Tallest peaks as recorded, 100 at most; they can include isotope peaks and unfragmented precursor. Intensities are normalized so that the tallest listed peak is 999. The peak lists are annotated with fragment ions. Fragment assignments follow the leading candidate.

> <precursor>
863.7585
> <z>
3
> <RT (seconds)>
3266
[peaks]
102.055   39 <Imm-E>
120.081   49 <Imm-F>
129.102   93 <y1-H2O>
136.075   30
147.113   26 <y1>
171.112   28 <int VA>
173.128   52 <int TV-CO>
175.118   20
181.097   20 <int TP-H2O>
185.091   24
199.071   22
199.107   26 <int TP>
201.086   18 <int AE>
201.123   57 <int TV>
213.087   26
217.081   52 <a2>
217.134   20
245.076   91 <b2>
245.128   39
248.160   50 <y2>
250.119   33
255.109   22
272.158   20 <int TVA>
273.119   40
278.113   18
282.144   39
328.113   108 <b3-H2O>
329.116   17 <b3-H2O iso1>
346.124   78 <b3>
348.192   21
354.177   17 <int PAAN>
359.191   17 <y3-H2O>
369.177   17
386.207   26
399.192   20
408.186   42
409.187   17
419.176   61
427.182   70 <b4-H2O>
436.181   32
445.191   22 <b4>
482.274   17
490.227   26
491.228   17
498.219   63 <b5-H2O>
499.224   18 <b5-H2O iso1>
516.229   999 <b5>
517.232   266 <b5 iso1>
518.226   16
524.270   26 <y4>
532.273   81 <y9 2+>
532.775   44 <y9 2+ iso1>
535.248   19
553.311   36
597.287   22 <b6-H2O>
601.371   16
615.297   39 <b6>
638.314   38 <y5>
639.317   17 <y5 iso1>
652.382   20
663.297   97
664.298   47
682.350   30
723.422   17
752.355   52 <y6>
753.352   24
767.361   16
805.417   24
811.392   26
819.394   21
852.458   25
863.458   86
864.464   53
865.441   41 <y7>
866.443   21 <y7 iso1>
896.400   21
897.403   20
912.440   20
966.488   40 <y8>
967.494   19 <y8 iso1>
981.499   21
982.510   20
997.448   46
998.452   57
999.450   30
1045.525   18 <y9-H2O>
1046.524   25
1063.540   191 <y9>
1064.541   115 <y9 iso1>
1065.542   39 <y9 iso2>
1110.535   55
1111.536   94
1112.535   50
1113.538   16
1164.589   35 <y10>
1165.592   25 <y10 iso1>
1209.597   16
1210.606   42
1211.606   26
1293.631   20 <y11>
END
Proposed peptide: N[Deamidated]ETVAVKPAANAEETPTLNNFETK
Reliability: confident
Chemical formula: C111H177N29O42
Calculated monoisotopic mass: 2588.2606 Da
Explained intensity: 64%
Cleavages seen: 15 of 23
From protein: Aluminum tubes, isoform G (alt, Q960Y8)
Residues: 165-188
Organism: Drosophila melanogaster
Order taken from the database: N1-E2, K7-E13, F21-E22

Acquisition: Organism(s): Drosophila melanogaster. Digestion enzyme: trypsin. For these measurements the instrument was Q Exactive and fragmentation was done by HCD.